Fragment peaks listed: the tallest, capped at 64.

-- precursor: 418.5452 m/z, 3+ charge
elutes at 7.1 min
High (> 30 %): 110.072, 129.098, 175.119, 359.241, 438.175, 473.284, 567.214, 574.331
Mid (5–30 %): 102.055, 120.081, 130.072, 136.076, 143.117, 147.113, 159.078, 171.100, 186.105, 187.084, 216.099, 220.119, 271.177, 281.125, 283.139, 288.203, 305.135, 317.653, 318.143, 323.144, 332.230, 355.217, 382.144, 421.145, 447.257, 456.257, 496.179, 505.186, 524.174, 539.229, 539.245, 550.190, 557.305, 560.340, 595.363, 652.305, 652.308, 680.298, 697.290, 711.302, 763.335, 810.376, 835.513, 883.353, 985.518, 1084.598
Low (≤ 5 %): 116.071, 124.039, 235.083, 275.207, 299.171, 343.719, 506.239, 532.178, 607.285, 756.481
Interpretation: ANHDEITNAIR
Certainty: 99%
Modified residues: none
Chemical formula: C51H84N18O19
Monoisotopic mass: 1252.6160 Da
Mass error: -1.8 ppm
Share of listed intensity explained: 57%
Backbone bonds with an ion: 8 of 10
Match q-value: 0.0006
Residues whose order the peaks leave open: A1-H3
Fragment ions: 102.055 -> imm(E), 110.072 -> imm(H), 175.119 -> y1, 216.099 -> TN internal, 271.177 -> y2-NH3, 288.203 -> y2, 299.171 -> NAI internal, 305.135 -> b3-H2O, 323.144 -> b3, 359.241 -> y3, 421.145 -> b4-NH3, 438.175 -> b4, 456.257 -> y4-NH3, 473.284 -> y4, 496.179 -> NHDE internal, 550.190 -> b5-NH3, 557.305 -> y5-NH3, 567.214 -> b5, 574.331 -> y5, 652.305 -> a6, 680.298 -> b6, 763.335 -> b7-H2O

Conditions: The enzyme used for digestion was trypsin.